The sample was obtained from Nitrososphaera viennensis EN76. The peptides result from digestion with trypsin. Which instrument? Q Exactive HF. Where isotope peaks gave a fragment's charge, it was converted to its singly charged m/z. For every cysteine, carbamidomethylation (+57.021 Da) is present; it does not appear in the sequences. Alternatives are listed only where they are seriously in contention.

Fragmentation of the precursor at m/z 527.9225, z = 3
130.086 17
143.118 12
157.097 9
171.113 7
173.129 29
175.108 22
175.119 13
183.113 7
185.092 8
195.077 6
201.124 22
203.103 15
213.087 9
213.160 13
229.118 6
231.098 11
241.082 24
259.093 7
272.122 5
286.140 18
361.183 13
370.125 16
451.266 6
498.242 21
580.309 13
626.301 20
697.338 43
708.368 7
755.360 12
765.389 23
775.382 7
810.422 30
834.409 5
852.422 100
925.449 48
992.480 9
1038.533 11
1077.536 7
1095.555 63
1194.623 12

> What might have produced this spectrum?
EEEVGLDLAQHGER 0.99

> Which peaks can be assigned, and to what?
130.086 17 none
143.118 12 internal GL-CO
157.097 9 internal VG
171.113 7 internal GL
173.129 29 none
175.108 22 none
175.119 13 y1
183.113 7 none
185.092 8 none
195.077 6 none
201.124 22 internal EV-CO
203.103 15 none
213.087 9 none
213.160 13 none
229.118 6 internal EV
231.098 11 a2
241.082 24 b2-H2O
259.093 7 b2
272.122 5 none
286.140 18 internal EVG
361.183 13 y3
370.125 16 b3-H2O
451.266 6 none
498.242 21 y4
580.309 13 none
626.301 20 y5
697.338 43 y6
708.368 7 none
755.360 12 none
765.389 23 none
775.382 7 none
810.422 30 y7
834.409 5 none
852.422 100 none
925.449 48 y8
992.480 9 none
1038.533 11 y9
1077.536 7 y10-H2O
1095.555 63 y10
1194.623 12 y11